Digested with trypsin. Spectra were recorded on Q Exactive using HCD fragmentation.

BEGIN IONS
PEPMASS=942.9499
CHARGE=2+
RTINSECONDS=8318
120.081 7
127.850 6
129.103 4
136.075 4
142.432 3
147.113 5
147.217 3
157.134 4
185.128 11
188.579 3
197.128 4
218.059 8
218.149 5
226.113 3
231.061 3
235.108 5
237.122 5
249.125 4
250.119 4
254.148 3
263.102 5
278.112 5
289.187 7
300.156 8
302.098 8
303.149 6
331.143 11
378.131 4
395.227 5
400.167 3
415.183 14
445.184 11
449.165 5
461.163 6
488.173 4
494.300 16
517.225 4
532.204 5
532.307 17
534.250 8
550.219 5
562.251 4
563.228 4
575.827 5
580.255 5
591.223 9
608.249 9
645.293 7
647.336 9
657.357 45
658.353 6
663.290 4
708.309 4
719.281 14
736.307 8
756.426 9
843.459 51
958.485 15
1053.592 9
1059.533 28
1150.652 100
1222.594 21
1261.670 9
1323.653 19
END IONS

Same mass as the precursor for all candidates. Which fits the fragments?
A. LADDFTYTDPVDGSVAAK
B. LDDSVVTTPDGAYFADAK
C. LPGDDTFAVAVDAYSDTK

The peptide is LADDFTYTDPVDGSVAAK (A).

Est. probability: 99%
What each peak is:
m/z 120.08: imm(F)
m/z 129.10: y1-H2O
m/z 136.08: imm(Y)
m/z 147.11: y1
m/z 157.13: a2
m/z 185.13: b2
m/z 218.15: y2
m/z 289.19: y3
m/z 300.16: b3
m/z 302.10: ADD internal
m/z 378.13: DDF internal
m/z 415.18: b4
m/z 449.17: ADDF internal
m/z 532.31: y6
m/z 562.25: b5
m/z 645.29: b6-H2O
m/z 647.34: y7
m/z 843.46: y9
m/z 958.49: y10
m/z 1059.53: y11
m/z 1222.59: y12
m/z 1323.65: y13
Probably co-isolated: C[Carbamidomethyl]GINYQPPTVVPGGDLAK (2+, m/z 943.48): b2 218.06, b3 331.14, b4 445.18, b5 608.25, y7 657.36, b6 736.31, y8 756.43, y11 1053.59, y12 1150.65